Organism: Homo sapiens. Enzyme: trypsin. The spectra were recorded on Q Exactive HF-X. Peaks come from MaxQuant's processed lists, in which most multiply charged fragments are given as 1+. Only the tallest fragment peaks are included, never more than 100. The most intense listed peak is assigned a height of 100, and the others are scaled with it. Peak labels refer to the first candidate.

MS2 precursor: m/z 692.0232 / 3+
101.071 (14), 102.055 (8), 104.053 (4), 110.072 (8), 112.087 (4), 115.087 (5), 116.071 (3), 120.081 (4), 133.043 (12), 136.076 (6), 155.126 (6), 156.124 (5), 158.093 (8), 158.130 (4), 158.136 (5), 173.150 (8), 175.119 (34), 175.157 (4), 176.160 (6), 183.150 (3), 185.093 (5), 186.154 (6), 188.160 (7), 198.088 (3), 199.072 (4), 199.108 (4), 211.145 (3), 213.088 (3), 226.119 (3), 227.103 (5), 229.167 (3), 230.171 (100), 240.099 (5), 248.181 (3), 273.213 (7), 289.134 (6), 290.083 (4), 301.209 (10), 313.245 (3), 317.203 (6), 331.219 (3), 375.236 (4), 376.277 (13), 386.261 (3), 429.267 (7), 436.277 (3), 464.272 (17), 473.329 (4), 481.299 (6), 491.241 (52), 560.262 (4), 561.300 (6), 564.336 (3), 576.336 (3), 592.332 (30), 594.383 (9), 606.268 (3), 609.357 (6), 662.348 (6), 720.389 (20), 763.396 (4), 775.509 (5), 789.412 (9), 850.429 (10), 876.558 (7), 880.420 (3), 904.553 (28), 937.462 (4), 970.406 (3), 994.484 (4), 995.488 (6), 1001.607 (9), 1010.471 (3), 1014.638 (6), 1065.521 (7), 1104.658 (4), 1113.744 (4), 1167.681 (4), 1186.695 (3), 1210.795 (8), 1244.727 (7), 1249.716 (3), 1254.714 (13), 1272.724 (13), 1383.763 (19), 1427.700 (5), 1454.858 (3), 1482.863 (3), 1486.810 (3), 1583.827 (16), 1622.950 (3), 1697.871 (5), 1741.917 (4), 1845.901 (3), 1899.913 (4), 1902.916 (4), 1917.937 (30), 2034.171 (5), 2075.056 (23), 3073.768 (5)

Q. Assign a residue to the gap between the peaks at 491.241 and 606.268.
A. Subtraction gives 115.027, which matches the residue mass of asparagine (N) with deamidation (115.027).

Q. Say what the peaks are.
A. 175.119 = y1+ +R | 491.241 = y5+ | 606.268 = y6+ +N[Deamidated] | 970.406 = y10+ | 301.209 = b1+ +[TMT6plex]-A | 429.267 = b2+ +Q | 576.336 = b3+ +F | 1104.658 = b6+ +NGK[TMT6plex] | 1583.827 = b11+ | 1697.871 = b13+ +GG | 158.093 = y1-NH3+ | 289.134 = y2-NH3+ | 273.213 = a1+ | 101.071 = Imm-Q | 104.053 = Imm-M | 112.087 = Imm-R-NH3 | 120.081 = Imm-F | 136.076 = Imm-Y | 230.171 = whole tag

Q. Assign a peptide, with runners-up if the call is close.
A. [TMT6plex]-AQFNGK[TMT6plex]GSYGN[Deamidated]GGAMR - 99%

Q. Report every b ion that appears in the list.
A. b1, b2, b3, b6, b11 and b13.

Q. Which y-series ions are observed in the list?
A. y1, y5, y6 and y10.